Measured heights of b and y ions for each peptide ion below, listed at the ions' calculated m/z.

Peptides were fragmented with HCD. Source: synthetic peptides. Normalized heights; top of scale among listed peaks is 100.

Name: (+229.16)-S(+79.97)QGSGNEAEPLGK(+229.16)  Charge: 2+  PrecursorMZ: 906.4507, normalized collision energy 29
376.276 18 y1
397.169 23 b1
433.297 37 y2
525.227 3 b2
546.381 4 y3
582.249 5 b3
643.434 100 y4
669.281 2 b4
726.302 2 b5
772.477 13 y5
840.345 2 b6
843.514 17 y6
969.388 6 b7
972.556 5 y7
1040.425 4 b8
1086.599 2 y8
1143.621 5 y9
1169.467 13 b9
1230.653 3 y10
1287.674 5 y11
1379.604 2 b11
1415.733 3 y12
1436.626 1 b12

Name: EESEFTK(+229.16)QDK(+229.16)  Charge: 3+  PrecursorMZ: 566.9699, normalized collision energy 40
246.155 2 y2^2+
259.092 16 b2
346.124 4 b3
376.276 100 y1
488.813 50 y4^2+
491.303 44 y2
539.337 68 y5^2+
612.871 48 y6^2+
619.361 59 y3
677.393 11 y7^2+
720.909 31 y8^2+

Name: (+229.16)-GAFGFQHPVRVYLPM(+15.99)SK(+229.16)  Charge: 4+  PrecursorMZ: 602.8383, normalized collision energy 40
120.081 62 F immonium
287.192 7 b1
305.675 1 y3^2+
354.202 12 y4^2+
358.229 24 b2
376.276 29 y1
442.914 17 b10^3+
463.308 59 y2
475.937 4 b11^3+
487.756 9 b7^2+
505.297 25 b3
530.291 3 b12^3+
562.319 100 b4
567.986 1 b13^3+
585.817 4 b9^2+
610.343 11 y3
663.867 19 b10^2+
669.394 2 y9^2+
707.396 13 y4
709.387 55 b5
713.401 16 b11^2+
717.921 15 y10^2+
786.450 5 y11^2+
794.933 26 b12^2+
820.480 2 y5
837.446 65 b6
851.475 6 b13^2+
974.505 9 b7
1170.626 2 b9

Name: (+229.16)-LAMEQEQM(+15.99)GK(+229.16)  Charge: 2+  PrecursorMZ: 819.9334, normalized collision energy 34
343.254 100 b1
376.276 28 y1
414.291 90 b2
433.297 63 y2
545.332 59 b3
580.333 14 y3
674.374 65 b4
708.391 21 y4
802.433 40 b5
837.434 10 y5
931.476 41 b6
965.492 14 y6
1059.534 26 b7
1094.535 8 y7
1206.570 5 b8
1225.575 11 y8
1263.591 3 b9
1296.613 12 y9

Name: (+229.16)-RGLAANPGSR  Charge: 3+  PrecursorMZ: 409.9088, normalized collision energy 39
175.119 71 y1
193.639 12 b1^2+
208.616 36 y4^2+
222.150 9 b2^2+
262.151 6 y2
278.692 7 b3^2+
314.211 17 b4^2+
319.172 26 y3
349.729 19 b5^2+
406.751 100 b6^2+
416.225 95 y4
483.788 20 b8^2+
527.304 6 b9^2+
530.268 18 y5
556.377 6 b3
601.305 12 y6
627.414 14 b4
672.342 9 y7
698.451 13 b5
812.494 17 b6
842.448 6 y9

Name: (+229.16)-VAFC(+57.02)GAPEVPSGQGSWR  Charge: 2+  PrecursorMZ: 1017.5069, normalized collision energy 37
175.119 27 y1
329.239 100 b1
361.198 8 y2
400.276 93 b2
448.230 4 y3
505.252 11 y4
547.344 43 b3
633.310 3 y5
690.332 8 y6
707.375 24 b4
764.396 44 b5
777.364 4 y7
835.433 60 b6
874.417 53 y8
932.486 2 b7
973.485 29 y9
1061.529 29 b8
1102.528 3 y10
1160.597 16 b9
1199.580 47 y11
1270.617 7 y12
1327.639 16 y13
1487.670 11 y14
1634.738 7 y15
1705.775 9 y16